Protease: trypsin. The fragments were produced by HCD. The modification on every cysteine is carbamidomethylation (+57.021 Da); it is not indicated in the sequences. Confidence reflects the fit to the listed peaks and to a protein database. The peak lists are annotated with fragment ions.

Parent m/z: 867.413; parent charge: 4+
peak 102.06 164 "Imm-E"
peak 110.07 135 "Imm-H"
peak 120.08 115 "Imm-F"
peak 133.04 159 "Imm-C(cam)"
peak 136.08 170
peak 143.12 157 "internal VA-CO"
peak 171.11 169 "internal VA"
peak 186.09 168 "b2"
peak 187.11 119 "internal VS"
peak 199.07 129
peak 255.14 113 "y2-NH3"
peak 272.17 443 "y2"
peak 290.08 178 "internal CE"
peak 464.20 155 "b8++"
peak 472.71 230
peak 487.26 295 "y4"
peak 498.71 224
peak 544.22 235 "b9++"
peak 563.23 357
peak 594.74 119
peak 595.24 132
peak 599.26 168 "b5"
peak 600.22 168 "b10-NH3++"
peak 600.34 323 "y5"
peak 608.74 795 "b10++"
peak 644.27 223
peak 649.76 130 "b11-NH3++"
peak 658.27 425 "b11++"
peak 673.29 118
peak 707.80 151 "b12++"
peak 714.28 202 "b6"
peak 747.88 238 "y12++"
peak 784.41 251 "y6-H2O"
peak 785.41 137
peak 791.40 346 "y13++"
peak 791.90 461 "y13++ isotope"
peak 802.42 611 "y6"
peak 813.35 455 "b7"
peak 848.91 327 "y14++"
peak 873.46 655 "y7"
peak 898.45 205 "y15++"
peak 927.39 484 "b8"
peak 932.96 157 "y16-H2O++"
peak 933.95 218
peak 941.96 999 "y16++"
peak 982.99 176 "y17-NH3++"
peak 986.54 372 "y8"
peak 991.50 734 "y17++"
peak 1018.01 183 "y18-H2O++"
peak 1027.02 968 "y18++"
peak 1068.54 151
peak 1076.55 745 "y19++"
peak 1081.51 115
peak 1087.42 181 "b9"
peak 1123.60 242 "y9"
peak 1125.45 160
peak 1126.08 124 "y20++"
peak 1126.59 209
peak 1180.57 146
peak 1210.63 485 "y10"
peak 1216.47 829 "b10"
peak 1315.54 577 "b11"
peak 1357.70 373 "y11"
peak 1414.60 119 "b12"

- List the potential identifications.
  ANEFHDVNCEVVAVSVDSHFSHLAW[+15.9949]INTPR
Estimated probability: 90%

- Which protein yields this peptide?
  Thioredoxin-dependent peroxide reductase, mitochondrial (PRDX3, P30048, Homo sapiens), residues 119 to 148.